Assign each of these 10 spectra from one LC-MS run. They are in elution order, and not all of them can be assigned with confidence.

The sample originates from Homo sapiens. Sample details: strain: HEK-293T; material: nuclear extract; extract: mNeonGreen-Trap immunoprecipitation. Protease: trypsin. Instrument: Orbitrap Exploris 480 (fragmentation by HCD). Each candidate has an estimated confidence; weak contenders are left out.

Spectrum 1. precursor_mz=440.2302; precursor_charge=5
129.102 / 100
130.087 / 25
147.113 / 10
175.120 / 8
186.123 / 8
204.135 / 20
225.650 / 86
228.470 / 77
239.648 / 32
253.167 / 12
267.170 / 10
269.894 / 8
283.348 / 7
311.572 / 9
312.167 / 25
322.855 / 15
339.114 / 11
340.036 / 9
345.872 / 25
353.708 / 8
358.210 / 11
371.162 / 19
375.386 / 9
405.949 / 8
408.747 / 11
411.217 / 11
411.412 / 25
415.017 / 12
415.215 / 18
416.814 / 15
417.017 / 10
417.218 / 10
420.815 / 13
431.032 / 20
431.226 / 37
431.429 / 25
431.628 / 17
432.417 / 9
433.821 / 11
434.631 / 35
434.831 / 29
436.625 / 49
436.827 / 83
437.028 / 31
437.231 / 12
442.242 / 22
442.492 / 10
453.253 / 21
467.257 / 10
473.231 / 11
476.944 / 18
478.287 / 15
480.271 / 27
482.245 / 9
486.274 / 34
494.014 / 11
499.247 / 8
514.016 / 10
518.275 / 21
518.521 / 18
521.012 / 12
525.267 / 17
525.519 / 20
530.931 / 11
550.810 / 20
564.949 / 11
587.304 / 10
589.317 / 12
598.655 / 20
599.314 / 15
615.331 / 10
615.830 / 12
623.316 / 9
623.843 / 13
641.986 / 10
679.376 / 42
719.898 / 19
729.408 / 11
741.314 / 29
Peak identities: nothing assigned
Proposed peptide: no peptide assigned
Neutral mass: 2196.115 Da

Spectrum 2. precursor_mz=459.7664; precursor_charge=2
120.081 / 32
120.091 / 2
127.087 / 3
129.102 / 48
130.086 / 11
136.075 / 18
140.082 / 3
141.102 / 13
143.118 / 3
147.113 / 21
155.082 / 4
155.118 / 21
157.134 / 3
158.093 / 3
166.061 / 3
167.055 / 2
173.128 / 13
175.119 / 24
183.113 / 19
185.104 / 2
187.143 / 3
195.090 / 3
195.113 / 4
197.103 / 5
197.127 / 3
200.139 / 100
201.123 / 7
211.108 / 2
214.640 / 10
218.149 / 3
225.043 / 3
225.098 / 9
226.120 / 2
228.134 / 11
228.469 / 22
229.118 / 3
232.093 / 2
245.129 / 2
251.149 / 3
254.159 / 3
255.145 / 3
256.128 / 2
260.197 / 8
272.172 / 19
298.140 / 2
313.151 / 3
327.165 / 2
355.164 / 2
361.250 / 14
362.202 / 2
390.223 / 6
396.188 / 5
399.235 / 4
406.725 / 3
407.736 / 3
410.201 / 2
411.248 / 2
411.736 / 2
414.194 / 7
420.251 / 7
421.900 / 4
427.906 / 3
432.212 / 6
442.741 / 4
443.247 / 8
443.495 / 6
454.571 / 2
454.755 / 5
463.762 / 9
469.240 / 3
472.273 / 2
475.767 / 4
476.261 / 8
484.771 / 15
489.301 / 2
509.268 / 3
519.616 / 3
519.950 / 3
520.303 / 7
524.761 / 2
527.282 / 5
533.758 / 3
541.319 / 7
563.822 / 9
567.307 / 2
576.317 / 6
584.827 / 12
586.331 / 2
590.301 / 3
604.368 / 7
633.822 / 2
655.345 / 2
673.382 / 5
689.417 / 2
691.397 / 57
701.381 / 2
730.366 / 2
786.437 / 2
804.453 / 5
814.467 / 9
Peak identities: y1 +K at 147.113 | y2 +L at 260.197 | y6 at 604.368 | y7 +S at 691.397 | b2 +NI at 228.134 | y1-H2O at 129.102 | y1-NH3 at 130.086 | y7-H2O at 673.382 | b2-NH3 at 211.108 | b3-NH3 at 298.140 | b4-NH3 at 355.164 | a2 at 200.139 | internal-SGS at 232.093
Proposed peptide: NISGSVTLK
Confidence: likely, 75%
Neutral mass: 917.518 Da

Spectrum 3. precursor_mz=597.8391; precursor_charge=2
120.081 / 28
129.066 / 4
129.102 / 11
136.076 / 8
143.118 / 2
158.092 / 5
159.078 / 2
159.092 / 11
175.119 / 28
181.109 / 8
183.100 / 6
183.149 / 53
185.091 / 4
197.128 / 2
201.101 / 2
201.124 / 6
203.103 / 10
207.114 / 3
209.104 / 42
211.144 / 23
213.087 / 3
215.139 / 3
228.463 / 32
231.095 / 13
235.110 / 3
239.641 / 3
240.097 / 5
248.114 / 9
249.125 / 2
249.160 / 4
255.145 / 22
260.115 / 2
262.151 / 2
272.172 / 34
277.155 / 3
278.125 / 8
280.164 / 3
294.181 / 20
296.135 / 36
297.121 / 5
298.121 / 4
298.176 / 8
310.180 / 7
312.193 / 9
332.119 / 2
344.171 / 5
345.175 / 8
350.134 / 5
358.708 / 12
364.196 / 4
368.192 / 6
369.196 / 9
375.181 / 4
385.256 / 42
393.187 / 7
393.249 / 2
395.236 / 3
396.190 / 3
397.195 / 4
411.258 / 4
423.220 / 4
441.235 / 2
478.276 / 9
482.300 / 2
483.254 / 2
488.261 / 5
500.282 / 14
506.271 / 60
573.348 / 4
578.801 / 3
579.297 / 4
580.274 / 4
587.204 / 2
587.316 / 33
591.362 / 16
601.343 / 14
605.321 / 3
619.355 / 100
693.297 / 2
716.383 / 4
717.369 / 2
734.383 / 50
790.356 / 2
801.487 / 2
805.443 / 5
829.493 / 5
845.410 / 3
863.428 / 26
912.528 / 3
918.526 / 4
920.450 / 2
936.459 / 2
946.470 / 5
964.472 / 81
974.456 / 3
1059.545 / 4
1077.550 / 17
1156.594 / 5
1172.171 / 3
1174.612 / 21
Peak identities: nothing assigned
Proposed peptide: no reliable match
Neutral mass: 1193.664 Da
Part of the spectrum fits: HASPILPITEFSDIPR, 3+, precursor 598.32. Ions: y1 at 175.119 | b2 at 209.104 | y2 at 272.172 | b3 at 296.135 | y3 at 385.256 | b4 at 393.187 | y4 at 500.282 | b5 at 506.271 | y5 at 587.316 | b6 at 619.355 | y6 at 734.383 | b8 at 829.493 | y7 at 863.428 | y8 at 964.472 | y9 at 1077.550 | y10 at 1174.612

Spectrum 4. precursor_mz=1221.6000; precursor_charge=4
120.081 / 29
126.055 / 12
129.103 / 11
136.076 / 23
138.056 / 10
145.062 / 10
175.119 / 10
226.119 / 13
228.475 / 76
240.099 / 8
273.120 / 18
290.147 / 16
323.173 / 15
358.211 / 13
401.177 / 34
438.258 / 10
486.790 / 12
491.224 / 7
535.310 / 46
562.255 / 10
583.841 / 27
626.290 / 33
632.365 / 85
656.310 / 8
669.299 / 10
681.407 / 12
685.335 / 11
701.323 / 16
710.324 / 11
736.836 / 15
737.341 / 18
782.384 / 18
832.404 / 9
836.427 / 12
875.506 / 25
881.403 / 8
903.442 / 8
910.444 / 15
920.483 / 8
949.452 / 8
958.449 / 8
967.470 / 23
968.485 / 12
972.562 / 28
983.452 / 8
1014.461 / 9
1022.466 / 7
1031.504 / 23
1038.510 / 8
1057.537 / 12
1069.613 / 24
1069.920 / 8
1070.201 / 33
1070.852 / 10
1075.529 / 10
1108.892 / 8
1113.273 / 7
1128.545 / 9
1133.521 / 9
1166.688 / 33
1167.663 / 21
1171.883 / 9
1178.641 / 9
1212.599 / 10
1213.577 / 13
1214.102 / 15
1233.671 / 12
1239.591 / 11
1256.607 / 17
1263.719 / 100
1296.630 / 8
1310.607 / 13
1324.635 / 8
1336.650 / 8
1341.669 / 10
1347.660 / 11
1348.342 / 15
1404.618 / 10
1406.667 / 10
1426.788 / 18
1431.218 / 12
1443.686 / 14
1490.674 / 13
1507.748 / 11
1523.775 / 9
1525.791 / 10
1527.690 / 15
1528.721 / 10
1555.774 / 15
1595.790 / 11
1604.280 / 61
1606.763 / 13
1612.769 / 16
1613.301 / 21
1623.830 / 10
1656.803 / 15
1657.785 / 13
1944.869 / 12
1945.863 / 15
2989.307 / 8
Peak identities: nothing assigned
Proposed peptide: none found
Neutral mass: 4882.371 Da

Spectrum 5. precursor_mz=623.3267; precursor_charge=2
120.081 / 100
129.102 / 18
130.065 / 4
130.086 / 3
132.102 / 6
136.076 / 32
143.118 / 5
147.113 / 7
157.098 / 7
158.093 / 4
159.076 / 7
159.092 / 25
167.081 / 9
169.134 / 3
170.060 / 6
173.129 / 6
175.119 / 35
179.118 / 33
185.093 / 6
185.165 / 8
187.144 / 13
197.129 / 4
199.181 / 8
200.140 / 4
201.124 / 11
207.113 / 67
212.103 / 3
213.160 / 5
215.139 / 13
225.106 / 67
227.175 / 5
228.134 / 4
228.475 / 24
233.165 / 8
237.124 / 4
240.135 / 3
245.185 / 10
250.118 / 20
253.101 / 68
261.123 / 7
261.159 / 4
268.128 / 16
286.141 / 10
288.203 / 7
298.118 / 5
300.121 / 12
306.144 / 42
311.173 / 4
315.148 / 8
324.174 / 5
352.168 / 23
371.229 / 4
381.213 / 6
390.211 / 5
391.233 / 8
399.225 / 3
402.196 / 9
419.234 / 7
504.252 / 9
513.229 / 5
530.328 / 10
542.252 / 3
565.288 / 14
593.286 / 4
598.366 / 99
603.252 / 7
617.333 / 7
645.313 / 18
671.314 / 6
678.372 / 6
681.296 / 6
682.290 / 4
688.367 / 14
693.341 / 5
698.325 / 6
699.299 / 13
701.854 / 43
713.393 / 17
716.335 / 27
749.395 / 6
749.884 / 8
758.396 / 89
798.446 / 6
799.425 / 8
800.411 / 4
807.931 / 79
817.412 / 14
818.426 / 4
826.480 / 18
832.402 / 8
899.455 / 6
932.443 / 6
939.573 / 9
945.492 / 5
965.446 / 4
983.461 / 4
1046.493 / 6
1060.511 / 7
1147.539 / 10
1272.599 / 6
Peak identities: y1 +L at 132.102 | y2 +L at 245.185 | y5 +PST at 530.328 | b2 +WQ at 315.148 | b5 +SSN at 603.252 | b6 +L at 716.335 | y2-H2O at 227.175 | y8-H2O at 826.480 | b2-NH3 at 298.118 | b6-H2O at 698.325 | b6-NH3 at 699.299 | b9-H2O at 983.461 | immonium W at 159.092
Proposed peptide: WQSSNLPSTLL
Confidence: likely, 70%
Neutral mass: 1244.639 Da

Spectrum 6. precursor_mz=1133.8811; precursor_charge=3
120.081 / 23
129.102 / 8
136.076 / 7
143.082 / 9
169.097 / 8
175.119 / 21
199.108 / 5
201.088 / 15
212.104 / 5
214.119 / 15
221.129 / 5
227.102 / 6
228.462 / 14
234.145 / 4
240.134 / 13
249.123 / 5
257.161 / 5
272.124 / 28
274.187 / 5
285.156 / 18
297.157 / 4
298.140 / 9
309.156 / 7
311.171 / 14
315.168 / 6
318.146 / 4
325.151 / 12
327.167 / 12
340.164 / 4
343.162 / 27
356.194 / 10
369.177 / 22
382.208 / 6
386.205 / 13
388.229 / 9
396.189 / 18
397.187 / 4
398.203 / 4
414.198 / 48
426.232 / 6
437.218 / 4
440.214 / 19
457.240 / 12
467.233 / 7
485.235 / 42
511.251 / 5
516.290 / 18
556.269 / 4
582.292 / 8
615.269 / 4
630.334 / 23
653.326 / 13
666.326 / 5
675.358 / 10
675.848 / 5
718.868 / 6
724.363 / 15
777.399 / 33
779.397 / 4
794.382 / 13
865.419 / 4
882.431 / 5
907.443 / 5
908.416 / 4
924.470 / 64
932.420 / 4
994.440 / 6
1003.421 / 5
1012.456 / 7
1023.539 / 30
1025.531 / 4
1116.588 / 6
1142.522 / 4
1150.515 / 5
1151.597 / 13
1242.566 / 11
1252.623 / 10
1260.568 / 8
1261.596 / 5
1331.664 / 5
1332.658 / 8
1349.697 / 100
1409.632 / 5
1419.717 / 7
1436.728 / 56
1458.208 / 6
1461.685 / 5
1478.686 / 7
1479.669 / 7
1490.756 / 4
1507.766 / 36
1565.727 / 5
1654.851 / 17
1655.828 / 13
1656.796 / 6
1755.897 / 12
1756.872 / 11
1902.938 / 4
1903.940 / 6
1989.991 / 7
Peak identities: nothing assigned
Proposed peptide: unknown
Neutral mass: 3398.621 Da

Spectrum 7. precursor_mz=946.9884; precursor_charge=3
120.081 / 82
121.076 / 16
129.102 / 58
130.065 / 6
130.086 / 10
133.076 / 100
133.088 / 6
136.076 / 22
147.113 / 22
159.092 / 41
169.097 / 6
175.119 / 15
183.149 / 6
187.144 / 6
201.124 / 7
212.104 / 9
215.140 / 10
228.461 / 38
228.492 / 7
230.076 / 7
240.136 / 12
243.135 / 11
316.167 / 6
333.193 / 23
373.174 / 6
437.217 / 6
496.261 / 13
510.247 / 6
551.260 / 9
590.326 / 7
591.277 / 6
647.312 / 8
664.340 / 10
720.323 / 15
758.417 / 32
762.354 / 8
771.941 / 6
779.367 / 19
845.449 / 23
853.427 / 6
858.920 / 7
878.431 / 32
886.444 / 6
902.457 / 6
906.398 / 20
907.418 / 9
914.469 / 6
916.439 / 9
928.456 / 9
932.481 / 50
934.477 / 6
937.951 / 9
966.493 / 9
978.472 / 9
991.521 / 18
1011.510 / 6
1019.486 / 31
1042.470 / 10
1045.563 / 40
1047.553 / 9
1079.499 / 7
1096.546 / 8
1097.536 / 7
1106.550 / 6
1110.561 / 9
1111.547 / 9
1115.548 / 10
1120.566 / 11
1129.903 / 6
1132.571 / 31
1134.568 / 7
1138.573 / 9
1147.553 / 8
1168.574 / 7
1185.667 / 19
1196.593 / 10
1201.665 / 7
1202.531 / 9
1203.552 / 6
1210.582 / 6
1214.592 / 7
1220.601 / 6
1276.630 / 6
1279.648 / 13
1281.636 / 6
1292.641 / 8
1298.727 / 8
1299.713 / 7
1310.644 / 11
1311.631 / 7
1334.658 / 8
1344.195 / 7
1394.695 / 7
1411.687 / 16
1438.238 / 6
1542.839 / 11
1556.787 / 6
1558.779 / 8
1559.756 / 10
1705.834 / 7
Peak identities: nothing assigned
Proposed peptide: unidentified
Neutral mass: 2837.943 Da

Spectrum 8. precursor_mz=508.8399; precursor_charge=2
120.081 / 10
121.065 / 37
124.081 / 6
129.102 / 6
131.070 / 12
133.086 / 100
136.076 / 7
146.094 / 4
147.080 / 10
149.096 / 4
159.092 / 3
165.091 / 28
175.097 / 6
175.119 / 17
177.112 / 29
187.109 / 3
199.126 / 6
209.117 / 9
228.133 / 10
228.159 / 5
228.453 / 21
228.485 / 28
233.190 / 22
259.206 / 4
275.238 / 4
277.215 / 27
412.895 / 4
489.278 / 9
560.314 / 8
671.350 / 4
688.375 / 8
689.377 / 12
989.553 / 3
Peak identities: nothing assigned
Proposed peptide: no peptide assigned
Neutral mass: 1015.665 Da

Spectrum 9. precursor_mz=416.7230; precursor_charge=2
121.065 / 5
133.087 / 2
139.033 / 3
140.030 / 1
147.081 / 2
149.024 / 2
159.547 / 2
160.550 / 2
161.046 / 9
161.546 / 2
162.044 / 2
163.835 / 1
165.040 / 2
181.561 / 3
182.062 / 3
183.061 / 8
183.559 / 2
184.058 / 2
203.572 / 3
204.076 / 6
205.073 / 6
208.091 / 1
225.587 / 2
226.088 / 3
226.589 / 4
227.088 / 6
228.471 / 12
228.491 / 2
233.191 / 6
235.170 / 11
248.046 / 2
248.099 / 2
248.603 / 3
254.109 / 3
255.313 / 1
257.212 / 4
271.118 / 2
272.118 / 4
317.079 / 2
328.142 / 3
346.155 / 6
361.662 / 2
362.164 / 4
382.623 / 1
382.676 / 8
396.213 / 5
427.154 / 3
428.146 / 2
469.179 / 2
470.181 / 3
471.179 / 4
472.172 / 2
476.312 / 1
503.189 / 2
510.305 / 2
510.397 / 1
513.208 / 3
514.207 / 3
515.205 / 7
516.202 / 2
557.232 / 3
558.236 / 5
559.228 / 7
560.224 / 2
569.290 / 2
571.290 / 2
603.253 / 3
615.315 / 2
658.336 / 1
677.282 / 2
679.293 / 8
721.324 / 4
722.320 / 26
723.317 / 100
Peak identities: nothing assigned
Proposed peptide: not identified
Neutral mass: 831.431 Da

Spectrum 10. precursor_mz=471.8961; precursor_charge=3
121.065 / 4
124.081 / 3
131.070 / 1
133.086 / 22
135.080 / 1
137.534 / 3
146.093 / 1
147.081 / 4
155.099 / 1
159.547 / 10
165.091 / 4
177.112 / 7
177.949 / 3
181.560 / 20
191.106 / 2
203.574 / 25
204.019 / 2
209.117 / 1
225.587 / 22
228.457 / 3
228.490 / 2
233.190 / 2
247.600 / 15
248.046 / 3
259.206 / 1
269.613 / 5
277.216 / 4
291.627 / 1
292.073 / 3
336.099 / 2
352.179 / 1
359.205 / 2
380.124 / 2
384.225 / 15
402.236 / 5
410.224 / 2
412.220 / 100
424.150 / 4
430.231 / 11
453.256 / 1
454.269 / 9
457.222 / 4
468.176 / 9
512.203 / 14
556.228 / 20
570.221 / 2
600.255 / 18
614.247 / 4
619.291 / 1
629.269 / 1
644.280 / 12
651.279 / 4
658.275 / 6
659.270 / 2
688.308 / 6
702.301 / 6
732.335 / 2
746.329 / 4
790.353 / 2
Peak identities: nothing assigned
Proposed peptide: not identified
Neutral mass: 1412.666 Da